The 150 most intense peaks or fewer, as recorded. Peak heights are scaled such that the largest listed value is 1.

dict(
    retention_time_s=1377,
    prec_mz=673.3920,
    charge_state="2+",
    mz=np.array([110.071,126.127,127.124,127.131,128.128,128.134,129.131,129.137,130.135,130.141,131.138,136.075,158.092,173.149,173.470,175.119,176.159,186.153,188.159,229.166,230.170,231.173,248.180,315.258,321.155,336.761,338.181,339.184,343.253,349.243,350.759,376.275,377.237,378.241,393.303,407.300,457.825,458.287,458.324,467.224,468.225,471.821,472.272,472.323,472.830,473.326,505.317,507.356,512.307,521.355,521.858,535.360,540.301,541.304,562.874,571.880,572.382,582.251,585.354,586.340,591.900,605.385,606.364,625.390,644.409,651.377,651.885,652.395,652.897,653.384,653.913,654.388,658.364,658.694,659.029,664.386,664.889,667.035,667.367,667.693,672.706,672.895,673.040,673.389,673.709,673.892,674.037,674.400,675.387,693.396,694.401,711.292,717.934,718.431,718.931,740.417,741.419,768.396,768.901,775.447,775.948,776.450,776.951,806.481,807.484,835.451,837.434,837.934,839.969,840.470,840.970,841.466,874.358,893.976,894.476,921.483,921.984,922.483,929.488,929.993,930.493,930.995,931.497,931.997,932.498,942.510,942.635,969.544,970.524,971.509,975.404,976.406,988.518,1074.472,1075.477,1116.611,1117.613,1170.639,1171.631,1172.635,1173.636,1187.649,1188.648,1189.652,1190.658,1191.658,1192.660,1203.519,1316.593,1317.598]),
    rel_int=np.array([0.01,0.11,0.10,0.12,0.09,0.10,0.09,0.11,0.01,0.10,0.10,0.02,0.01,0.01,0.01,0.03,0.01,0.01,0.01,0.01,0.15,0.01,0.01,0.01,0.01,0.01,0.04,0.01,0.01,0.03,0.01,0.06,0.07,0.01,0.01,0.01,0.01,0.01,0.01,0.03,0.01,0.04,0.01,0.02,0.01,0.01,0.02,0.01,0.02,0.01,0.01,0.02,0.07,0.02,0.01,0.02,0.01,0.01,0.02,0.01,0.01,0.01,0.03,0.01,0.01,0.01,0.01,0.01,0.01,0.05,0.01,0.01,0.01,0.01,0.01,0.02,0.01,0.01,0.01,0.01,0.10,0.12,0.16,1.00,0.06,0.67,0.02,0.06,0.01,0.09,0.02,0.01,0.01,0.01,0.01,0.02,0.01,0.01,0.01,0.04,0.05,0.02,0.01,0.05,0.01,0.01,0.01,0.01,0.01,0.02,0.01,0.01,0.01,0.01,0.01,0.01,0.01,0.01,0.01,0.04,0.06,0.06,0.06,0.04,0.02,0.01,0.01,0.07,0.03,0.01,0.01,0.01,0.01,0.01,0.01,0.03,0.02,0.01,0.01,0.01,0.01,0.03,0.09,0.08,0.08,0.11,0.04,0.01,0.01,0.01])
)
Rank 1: [+229.1629]-FYISTEK[+229.1629]
Chance of being right: 99%
PTMs: a TMT 6/10/11-plex tag on the N-terminus and a TMT 6/10/11-plex tag on K7 | Chemical formula: C58[13C]8H102N10[15N]2O17 | Theoretical neutral mass: 1344.7695 Da | Precursor error: -0.0 ppm | Share of listed intensity explained: 60% | Bonds covered: 6 of 6 | Protein match: H/ACA ribonucleoprotein complex subunit (CTHT_0048300, G0SAZ1) | Protein positions: 107-113 | Taxon: Chaetomium thermophilum | Neutral mass: 1344.769 Da | Residues the ladder does not order: none
Interpreted peaks: 376.28 [y1 +K[+229.1629]], 505.32 [y2 +E], 606.36 [y3 +T], 693.40 [y4 +S], 806.48 [y5 +I], 969.54 [y6 +Y], 377.24 [b1 +[+229.1629]-F], 540.30 [b2 +Y], 653.38 [b3 +I], 740.42 [b4 +S], 675.39 [y4-H2O], 349.24 [a1], 512.31 [a2], 625.39 [a3], 664.39 [prec-H2O 2+], 673.39 [prec 2+], 136.08 [Y immonium], 230.17 [whole tag], 126.13 [reporter ion], 127.12 [reporter ion], 127.13 [reporter ion], 128.13 [reporter ion], 128.13 [reporter ion], 129.13 [reporter ion], 129.14 [reporter ion], 130.14 [reporter ion], 130.14 [reporter ion], 131.14 [reporter ion], 231.17 [whole tag isotope], 378.24 [b1 isotope], 541.30 [b2 isotope], 654.39 [b3 isotope], 664.89 [prec-H2O 2+ isotope], 673.89 [prec 2+ isotope], 694.40 [y4 isotope], 741.42 [b4 isotope], 807.48 [y5 isotope]
Another precursor seems to contribute: [+229.1629]-LK[+229.1629]LEVTYEDEYR [z=3] - 175.12 [y1], 338.18 [y2], 467.22 [y3], 582.25 [y4], 711.29 [y5], 874.36 [y6], 942.64 [b4], 975.40 [y7], 1074.47 [y8], 1203.52 [y9], 1316.59 [y10]

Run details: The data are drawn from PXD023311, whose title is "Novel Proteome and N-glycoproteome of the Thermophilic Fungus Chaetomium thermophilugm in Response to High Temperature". This sample is of Thermochaetoides thermophila origin. Experimental condition: strain: CGMCC 3.17990; material: mycelium; medium: CCM medium; time: 3 days growth; temperature: 30, 50 and 55 °C mixed in one TMT set; fraction: 13. The enzyme used for digestion was trypsin. Instrument: Q Exactive Plus; fragmentation: HCD.